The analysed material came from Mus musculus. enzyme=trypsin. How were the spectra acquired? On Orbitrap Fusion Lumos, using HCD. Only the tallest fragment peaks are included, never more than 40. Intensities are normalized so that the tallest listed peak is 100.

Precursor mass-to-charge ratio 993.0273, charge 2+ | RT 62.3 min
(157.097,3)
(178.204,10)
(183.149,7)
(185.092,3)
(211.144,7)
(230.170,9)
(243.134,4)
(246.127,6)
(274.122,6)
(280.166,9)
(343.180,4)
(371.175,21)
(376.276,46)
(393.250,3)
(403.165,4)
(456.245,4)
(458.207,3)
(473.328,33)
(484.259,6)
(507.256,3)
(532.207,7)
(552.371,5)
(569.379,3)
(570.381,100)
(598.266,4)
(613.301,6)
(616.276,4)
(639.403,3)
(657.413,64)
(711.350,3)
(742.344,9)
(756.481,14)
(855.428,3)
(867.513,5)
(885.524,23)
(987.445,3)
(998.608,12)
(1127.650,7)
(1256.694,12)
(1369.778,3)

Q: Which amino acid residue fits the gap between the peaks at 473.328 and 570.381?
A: A gap of 97.053 fits proline (P), residue mass 97.053.

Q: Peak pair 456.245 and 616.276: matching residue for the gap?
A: It works out to 160.031, which fits cysteine (C) with carbamidomethylation (residue mass 160.031).

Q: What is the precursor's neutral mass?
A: From (m/z − 1.00728) × 2 we get 1984.040 Da.

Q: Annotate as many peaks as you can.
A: {"376.276": "y1 +K[+229.1629]", "473.328": "y2 +P", "570.381": "y3 +P", "657.413": "y4 +S", "756.481": "y5 +V", "885.524": "y6 +E", "998.608": "y7 +I", "1127.650": "y8 +E", "1256.694": "y9 +E", "1369.778": "y10 +I", "456.245": "b5", "616.276": "b6 +C[+57.0215]", "987.445": "b9 +IEE", "552.371": "y3-H2O", "639.403": "y4-H2O", "867.513": "y6-H2O", "598.266": "b6-H2O", "711.350": "b7-H2O", "157.097": "SP-CO internal", "183.149": "PL-CO internal", "185.092": "SP internal", "211.144": "PL internal", "243.134": "IE internal", "246.127": "LC[+57.0215]-CO internal", "274.122": "LC[+57.0215] internal", "371.175": "PLC[+57.0215] internal", "403.165": "C[+57.0215]IE internal", "458.207": "SPLC[+57.0215] internal", "484.259": "PLC[+57.0215]I internal", "532.207": "C[+57.0215]IEE internal", "613.301": "PLC[+57.0215]IE internal", "742.344": "PLC[+57.0215]IEE internal", "230.170": "tag ion"}

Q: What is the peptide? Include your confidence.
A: TGSPLC[+57.0215]IEEIEVSPPK[+229.1629] - 0.99

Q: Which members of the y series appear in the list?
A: y1, y2, y3, y4, y5, y6, y7, y8, y9 and y10.

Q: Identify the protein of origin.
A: All-trans-retinol dehydrogenase [NAD(+)] ADH4 (Adh4, Q9QYY9), residues 18 to 33.

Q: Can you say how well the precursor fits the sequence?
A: The deviation from the calculated m/z of 993.0268 is +0.5 ppm.

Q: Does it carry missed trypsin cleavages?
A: Missed sites: 0.